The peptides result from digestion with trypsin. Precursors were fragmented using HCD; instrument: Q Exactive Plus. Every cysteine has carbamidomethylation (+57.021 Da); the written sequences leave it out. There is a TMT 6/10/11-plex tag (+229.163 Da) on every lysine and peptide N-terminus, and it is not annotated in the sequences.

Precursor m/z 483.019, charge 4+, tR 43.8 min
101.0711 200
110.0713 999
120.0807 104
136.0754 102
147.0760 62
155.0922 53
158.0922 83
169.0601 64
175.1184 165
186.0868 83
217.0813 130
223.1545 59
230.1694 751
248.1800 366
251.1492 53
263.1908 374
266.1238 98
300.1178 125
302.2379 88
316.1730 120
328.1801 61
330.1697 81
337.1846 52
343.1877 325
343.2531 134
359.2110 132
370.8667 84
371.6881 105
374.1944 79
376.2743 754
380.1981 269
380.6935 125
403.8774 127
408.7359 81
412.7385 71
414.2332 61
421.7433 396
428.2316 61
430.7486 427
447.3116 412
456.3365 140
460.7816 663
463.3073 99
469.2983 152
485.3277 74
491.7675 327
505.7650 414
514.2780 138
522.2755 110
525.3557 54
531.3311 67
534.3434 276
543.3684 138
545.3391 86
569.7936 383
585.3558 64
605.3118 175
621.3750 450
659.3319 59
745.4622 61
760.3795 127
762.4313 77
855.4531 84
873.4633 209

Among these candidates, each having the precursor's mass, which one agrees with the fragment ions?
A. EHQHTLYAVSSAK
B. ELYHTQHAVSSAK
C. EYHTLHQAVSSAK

C
The number of matched b and y ions is 9 for A, 10 for B and 16 for C.

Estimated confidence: confident, 99%
Identified fragments: 110.0713 (immonium H); 376.2743 (y1); 230.1694 (tag ion); 621.3750 (y4); 505.7650 (b6²⁺); 447.3116 (y2); 569.7936 (b7²⁺); 534.3434 (y3); 380.1981 (b7³⁺); 873.4633 (b5); 101.0711 (immonium Q); 605.3118 (b8²⁺); 359.2110 (b1); 403.8774 (b8³⁺); 760.3795 (b4); 380.6935 (b4²⁺); 522.2755 (b2); 371.6881 (b4-H2O²⁺); 136.0754 (immonium Y); 266.1238 (int HQ); 855.4531 (b5-H2O); 330.1697 (b3²⁺); 428.2316 (b5-H2O²⁺); 659.3319 (b3); 223.1545 (int LH-CO); 251.1492 (int LH)